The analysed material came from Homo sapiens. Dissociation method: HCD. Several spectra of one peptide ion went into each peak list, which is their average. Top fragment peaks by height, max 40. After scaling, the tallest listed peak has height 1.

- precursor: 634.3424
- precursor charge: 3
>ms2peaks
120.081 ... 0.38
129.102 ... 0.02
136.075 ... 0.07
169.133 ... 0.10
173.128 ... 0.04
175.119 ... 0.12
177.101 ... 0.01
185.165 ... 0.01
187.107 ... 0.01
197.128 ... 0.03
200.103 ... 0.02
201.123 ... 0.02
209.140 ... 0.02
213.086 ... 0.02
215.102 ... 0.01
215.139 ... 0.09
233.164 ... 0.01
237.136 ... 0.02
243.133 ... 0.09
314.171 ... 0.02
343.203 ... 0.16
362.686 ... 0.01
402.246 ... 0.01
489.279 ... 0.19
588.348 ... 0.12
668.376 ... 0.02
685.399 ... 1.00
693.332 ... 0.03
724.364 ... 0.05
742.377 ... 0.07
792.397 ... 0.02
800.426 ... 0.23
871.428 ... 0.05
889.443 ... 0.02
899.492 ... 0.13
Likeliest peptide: LEAQAATGFIVDPVSNLR [99%]
PTMs: none; Theoretical neutral mass: 1900.0054 Da; Share of listed intensity explained: 90%; Bonds covered: 11 of 17; Organism: Homo sapiens
Assignments: 120.081 imm(F), 169.133 int(PV-CO), 175.119 y1, 187.107 int(VS), 197.128 int(PV), 200.103 int(AQ), 213.086 int(DP), 215.102 int(VD), 215.139 a2, 243.133 b2, 314.171 b3, 343.203 y6^2, 402.246 y3, 489.279 y4, 588.348 y5, 668.376 y6-NH3, 685.399 y6, 724.364 b8-H2O, 742.377 b8, 800.426 y7, 871.428 b9-H2O, 889.443 b9, 899.492 y8